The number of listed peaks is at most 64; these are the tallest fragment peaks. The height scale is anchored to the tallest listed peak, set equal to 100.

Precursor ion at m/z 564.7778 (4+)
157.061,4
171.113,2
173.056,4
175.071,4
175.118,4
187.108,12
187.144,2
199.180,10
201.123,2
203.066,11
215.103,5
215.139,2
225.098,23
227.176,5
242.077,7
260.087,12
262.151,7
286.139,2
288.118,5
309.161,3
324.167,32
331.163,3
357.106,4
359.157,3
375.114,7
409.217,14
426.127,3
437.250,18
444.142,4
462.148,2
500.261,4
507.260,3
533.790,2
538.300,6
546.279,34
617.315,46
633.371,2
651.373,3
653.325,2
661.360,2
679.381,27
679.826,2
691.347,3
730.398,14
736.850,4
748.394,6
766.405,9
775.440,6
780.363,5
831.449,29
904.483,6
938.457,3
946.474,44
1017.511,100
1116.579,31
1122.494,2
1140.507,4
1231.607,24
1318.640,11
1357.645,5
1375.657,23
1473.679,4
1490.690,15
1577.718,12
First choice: SHVLEISDGSDVADTIAHFSR
Conf.: secure
Modifications: none
Chemical formula: C96H150N28O35
Precursor error: +0.1 ppm
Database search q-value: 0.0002
Source protein: AT-hook motif nuclear-localized protein 20 (AHL20, Q8GWQ2)
Species: Arabidopsis thaliana
Measured neutral mass: 2255.082 Da
What each peak is: 171.113 = internal VA, 173.056 = internal DG, 175.071 = internal SD-CO, 175.118 = y1, 187.108 = internal DV-CO, 187.144 = internal TI-CO, 201.123 = internal IS, 203.066 = internal SD, 215.103 = internal DV, 215.139 = internal TI, 225.098 = b2, 242.077 = internal SDG-H2O, 260.087 = internal SDG, 262.151 = y2, 286.139 = internal DVA, 288.118 = internal ADT, 309.161 = y5^2+, 324.167 = b3, 359.157 = internal GSDV, 375.114 = internal DGSD, 409.217 = y3, 437.250 = b4, 546.279 = y4, 617.315 = y5, 661.360 = b6-H2O, 679.381 = b6, 679.826 = y13-NH3^2+, 730.398 = y6, 748.394 = b7-H2O, 766.405 = b7, 780.363 = y15-H2O^2+, 831.449 = y7, 938.457 = b9, 946.474 = y8, 1017.511 = y9, 1116.579 = y10, 1140.507 = b11, 1231.607 = y11, 1318.640 = y12, 1357.645 = y13-H2O, 1375.657 = y13, 1490.690 = y14, 1577.718 = y15

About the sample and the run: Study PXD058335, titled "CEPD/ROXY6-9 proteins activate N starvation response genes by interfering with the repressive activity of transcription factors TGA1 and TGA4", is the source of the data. This one is from Arabidopsis thaliana. Conditions of this sample: strain: Col-0; material: root; treatment: biotin 150 µM, 1 h; extract: streptavidin pull-down of biotinylated proteins. Protease for the digest: trypsin. Spectrometer: Q Exactive HF. Where isotope peaks gave a fragment's charge, it was converted to its singly charged m/z.